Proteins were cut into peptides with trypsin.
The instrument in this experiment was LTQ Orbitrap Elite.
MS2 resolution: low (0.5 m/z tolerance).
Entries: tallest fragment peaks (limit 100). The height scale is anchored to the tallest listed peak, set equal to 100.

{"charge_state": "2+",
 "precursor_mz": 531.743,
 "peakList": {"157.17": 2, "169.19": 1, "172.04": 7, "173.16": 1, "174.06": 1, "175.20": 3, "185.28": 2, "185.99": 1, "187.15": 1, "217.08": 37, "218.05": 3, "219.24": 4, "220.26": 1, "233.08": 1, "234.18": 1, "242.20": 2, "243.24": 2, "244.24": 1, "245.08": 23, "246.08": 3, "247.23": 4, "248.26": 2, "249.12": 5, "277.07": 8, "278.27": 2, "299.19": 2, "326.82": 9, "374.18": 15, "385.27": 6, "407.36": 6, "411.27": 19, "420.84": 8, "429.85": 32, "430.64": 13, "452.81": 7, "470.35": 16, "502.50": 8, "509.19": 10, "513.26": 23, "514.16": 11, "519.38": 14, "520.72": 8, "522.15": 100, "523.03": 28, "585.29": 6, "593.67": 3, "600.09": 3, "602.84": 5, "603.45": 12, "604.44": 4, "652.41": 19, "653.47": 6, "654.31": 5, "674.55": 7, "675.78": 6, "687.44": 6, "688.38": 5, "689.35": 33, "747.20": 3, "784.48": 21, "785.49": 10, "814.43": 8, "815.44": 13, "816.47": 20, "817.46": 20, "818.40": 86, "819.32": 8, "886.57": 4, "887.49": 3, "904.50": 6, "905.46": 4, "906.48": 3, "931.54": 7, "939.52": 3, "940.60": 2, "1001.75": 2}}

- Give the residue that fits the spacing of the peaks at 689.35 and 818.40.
  The step is 129.05; glutamate (E) has residue mass 129.04 and matches it.

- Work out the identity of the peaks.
  185.28  y1 +R[Label:13C(6)15N(4)]
411.27  y3 +PE
689.35  y5 +YD
818.40  y6 +E
931.54  y7 +I
245.08  b2 +MI
374.18  b3 +E
652.41  b5 +YD
217.08  a2
509.19  y4-NH3 or a4
653.47  b5 iso1
819.32  y6 iso1

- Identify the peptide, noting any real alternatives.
  #1 MIEYDPER[Label:13C(6)15N(4)] (prob. 98%)

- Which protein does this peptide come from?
  H/ACA ribonucleoprotein complex subunit DKC1 (DKC1, O60832), residues 204 to 211.

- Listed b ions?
  b2, b3 and b5.